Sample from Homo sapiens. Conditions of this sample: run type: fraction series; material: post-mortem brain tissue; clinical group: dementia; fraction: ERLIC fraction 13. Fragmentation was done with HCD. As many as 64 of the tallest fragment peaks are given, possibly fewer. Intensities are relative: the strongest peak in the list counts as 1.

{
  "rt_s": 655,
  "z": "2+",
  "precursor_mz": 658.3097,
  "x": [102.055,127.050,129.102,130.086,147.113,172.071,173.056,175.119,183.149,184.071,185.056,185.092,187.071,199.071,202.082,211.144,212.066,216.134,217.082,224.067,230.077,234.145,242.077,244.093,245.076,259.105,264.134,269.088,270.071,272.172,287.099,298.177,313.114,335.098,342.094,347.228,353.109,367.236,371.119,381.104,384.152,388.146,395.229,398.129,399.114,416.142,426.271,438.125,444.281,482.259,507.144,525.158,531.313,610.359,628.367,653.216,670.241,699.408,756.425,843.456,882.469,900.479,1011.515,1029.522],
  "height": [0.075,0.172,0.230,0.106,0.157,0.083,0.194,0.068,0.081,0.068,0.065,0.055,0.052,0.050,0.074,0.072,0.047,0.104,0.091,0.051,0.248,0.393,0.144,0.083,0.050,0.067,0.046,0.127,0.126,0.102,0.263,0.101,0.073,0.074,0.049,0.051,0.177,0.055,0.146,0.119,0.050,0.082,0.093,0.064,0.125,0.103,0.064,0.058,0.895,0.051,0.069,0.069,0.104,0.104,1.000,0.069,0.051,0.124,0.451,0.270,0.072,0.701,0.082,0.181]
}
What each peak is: y1 +K = 147.11; y2 +S = 234.15; y3 +L = 347.23; y4 +P = 444.28; y5 +S = 531.31; y6 +P = 628.37; y7 +A = 699.41; y8 +G = 756.43; y9 +S = 843.46; y10 +G = 900.48; y11 +E = 1029.52; b2 +GN[Deamidated] = 173.06; b3 +N = 287.10; b4 +E = 416.14; y1-H2O = 129.10; y1-NH3 = 130.09; y2-H2O = 216.13; y4-H2O = 426.27; y6-H2O = 610.36; y10-H2O = 882.47; y11-H2O = 1011.52; b3-H2O = 269.09; b3-NH3 = 270.07; b4-H2O = 398.13; b4-NH3 = 399.11; b8-H2O = 670.24; a3 = 259.11; a4 = 388.15; internal PL-CO = 183.15; internal GSG-H2O = 184.07; internal PS = 185.09; internal EG = 187.07; internal GSG = 202.08; internal PL = 211.14; internal N[Deamidated]N = 230.08; internal NE = 244.09; internal SPL = 298.18; internal PSPL = 395.23; internal PSPLS = 482.26; immonium E = 102.06
Top candidate: GN[Deamidated]NEGSGAPSPLSK
Confidence: secure
Mods: deamidation on N2
Formula: C53H86N16O23
Precursor mass error: -0.2 ppm
Source protein: Clathrin coat assembly protein AP180 (SNAP91, O60641)